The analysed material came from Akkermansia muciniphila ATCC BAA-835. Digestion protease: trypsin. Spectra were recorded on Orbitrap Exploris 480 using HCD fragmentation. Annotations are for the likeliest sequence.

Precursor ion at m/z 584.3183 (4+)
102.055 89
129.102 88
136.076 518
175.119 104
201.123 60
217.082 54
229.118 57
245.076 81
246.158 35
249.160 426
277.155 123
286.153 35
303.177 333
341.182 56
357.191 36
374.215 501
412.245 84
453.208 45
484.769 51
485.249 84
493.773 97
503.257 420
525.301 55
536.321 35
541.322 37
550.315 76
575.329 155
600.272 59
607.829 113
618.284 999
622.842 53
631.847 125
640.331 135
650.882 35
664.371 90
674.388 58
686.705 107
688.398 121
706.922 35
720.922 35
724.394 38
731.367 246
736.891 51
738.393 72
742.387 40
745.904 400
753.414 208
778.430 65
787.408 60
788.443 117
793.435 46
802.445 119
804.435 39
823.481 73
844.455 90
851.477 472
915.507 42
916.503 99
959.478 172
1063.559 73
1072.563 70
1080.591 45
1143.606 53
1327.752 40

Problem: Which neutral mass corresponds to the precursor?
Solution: From (m/z − 1.00728) × 4 we get 2333.244 Da.

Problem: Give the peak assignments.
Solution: 175.119 y1 +R, 246.158 y2 +A, 303.177 y3 +G, 374.215 y4 +A, 503.257 y5 +E, 618.284 y6 +D, 731.367 y7 +L, 844.455 y8 +I, 959.478 y9 +D, 1072.563 y10 +I, 1143.606 y11 +A, 742.387 y14(2+) +PDK, 686.705 y19(3+), 724.394 y20(3+) +L, 277.155 b2 +YL, 738.393 b6, 851.477 b7 +L, 1063.559 b9 +PD, 631.847 b11(2+) +KA, 745.904 b13(2+) +ID, 802.445 b14(2+) +I, 916.503 b16(2+) +LD, 286.153 y3-NH3, 357.191 y4-NH3, 485.249 y5-H2O, 600.272 y6-H2O, 622.842 b11-H2O(2+), 736.891 b13-H2O(2+), 793.435 b14-H2O(2+), 249.160 a2, 823.481 a7, 201.123 int ID-CO, 217.082 int DE-CO, 229.118 int ID, 245.076 int DE, 341.182 int PDK, 525.301 int PDKAI, 640.331 int PDKAID, 102.055 immonium E, 136.076 immonium Y

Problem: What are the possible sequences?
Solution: {"YLTGRFLPDKAIDILDEAGAR": "secure"}

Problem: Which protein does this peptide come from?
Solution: ATPase AAA-2 domain protein (Amuc_0059, B2ULB6), residues 410 to 430.